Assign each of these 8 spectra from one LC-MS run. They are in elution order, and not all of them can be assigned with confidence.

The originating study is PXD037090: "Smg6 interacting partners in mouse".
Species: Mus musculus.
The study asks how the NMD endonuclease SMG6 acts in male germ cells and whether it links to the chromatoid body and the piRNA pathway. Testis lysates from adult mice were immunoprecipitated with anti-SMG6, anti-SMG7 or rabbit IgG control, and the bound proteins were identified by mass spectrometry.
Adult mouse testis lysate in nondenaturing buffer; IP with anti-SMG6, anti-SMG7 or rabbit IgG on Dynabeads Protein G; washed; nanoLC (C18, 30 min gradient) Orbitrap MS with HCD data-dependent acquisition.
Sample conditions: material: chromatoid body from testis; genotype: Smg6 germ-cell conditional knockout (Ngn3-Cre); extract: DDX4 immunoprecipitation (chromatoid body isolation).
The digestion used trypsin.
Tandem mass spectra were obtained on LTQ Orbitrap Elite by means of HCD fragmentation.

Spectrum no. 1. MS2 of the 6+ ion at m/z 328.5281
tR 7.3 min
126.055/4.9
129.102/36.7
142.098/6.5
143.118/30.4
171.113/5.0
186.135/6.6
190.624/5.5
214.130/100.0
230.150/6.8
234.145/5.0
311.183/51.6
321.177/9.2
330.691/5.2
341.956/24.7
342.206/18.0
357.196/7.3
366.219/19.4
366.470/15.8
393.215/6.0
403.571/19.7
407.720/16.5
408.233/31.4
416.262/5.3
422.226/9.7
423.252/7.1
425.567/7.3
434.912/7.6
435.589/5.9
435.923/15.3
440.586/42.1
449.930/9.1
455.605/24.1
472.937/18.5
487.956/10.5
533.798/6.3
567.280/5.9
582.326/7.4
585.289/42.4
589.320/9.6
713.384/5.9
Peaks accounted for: none made
Proposed sequence: none found

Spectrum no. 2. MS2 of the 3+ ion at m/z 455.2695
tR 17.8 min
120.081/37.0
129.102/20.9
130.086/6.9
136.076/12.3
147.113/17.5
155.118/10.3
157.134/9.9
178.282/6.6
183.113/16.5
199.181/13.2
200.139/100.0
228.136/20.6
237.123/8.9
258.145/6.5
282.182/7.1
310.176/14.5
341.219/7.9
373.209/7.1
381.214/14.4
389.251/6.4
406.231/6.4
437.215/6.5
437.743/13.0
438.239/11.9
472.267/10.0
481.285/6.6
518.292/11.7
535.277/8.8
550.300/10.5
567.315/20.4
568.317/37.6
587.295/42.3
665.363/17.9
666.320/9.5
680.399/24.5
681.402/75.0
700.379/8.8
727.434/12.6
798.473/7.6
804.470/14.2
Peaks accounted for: none made
Proposed sequence: unidentified

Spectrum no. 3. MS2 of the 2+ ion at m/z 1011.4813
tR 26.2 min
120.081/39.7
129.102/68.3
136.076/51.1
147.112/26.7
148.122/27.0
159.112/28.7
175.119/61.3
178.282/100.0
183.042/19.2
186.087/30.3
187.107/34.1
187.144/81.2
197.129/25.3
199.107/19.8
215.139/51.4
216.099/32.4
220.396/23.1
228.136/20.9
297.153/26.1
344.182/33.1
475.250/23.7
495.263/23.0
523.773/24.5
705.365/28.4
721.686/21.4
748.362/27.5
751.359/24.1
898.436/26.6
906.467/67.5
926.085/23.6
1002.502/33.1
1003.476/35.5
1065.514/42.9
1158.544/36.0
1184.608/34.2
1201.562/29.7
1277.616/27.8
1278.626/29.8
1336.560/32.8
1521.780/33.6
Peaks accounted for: none made
Proposed sequence: unidentified

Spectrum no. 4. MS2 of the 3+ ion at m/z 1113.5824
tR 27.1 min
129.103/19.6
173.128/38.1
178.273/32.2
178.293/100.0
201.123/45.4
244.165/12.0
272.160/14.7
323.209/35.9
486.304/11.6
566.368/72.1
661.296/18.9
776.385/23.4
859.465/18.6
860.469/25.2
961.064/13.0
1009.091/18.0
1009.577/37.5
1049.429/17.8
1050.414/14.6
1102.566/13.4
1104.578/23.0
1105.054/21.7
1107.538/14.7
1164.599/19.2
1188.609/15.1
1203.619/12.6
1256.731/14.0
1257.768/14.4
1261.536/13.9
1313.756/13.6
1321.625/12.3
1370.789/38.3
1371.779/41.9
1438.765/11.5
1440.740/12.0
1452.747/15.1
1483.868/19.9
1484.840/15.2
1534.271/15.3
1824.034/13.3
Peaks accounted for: none made
Proposed sequence: unassigned

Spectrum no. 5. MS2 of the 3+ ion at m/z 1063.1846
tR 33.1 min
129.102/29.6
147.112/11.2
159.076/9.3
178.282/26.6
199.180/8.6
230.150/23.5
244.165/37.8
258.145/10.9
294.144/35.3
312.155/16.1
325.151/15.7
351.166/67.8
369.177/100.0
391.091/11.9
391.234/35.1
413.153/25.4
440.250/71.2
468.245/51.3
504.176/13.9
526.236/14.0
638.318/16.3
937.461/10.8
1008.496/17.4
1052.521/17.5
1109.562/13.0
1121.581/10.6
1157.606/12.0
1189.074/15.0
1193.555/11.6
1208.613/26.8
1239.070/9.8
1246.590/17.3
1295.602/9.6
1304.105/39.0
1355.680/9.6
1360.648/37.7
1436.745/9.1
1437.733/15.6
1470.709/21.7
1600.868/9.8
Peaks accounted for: none made
Proposed sequence: unknown

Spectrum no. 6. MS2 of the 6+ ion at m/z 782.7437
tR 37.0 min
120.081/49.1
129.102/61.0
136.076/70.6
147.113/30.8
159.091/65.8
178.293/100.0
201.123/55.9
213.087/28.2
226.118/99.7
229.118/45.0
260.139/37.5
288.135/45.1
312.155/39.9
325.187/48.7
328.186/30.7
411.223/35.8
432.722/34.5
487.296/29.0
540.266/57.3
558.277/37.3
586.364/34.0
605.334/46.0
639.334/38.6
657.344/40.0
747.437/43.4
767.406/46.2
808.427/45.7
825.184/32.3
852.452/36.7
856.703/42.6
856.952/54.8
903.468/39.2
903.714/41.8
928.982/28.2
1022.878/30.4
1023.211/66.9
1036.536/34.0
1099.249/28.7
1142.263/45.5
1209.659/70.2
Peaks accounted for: none made
Proposed sequence: no confident match

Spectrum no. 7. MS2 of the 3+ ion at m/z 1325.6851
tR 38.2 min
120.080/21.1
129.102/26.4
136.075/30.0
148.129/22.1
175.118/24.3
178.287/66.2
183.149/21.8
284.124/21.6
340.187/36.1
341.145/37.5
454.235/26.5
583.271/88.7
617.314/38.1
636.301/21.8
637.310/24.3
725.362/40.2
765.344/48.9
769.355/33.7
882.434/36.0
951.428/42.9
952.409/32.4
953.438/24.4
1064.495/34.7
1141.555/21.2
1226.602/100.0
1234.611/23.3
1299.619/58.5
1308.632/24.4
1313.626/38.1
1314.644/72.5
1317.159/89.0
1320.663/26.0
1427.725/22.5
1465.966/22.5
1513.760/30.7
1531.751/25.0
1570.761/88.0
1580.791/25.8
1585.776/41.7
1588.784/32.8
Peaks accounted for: none made
Proposed sequence: not identified

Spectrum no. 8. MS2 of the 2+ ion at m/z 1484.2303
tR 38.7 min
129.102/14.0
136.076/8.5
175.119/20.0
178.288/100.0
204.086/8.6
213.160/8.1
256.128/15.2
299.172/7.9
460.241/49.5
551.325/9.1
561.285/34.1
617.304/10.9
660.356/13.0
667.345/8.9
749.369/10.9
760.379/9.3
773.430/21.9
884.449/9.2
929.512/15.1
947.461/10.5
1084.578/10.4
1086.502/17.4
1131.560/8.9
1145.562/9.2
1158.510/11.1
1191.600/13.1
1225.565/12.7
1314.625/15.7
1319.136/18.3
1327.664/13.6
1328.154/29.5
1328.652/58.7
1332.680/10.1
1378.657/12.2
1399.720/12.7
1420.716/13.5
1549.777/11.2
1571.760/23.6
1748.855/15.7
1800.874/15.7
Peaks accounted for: none made
Proposed sequence: unassigned